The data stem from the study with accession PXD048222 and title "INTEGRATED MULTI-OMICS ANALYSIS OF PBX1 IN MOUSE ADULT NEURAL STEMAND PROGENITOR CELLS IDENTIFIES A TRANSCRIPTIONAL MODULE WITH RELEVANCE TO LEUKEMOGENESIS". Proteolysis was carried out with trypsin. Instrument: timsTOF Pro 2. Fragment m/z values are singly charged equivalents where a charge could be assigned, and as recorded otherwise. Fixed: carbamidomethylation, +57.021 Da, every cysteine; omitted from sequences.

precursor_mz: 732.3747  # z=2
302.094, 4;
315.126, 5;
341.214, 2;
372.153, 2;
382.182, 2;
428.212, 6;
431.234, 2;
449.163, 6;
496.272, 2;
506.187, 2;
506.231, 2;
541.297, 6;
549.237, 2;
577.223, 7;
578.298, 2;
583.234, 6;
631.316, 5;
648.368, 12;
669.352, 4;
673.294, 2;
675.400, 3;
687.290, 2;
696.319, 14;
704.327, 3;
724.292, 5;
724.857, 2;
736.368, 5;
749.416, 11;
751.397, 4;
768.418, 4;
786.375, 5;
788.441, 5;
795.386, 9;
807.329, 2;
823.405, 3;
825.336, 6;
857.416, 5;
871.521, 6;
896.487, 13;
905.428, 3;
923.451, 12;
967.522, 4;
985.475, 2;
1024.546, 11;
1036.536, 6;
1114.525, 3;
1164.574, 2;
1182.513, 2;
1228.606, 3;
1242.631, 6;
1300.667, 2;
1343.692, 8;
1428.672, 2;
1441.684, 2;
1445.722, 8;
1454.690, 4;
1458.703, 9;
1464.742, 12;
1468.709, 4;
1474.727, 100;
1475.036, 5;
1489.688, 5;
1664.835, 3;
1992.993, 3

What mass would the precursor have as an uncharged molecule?
Applying (m/z − 1.00728) × 2 yields 1462.735 Da.

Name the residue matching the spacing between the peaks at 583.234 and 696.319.
A gap of 113.085 fits leucine or isoleucine (L/I), residue mass 113.084.

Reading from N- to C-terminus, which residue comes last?
Lysine, K.

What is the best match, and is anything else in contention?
{"ANELLQVIDSSM[Oxidation]K": 0.99}

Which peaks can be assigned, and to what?
b3: 315.126
int LQV: 341.214
b4: 428.212
b5: 541.297
y5: 583.234
y11-NH3^2: 631.316
b6: 669.352
y6: 696.319
b7-NH3: 751.397
b7: 768.418
y7: 795.386
y8-H2O: 905.428
y8: 923.451
y9: 1036.536

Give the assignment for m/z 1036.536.
The m/z 1036.536 peak is y9, meaning the last 9 residues (LQVIDSSMK), charge 1+.

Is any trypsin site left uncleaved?
There are none.

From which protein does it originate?
Anaphase-promoting complex subunit 4 (Anapc4, Q91W96), residues 400 to 412.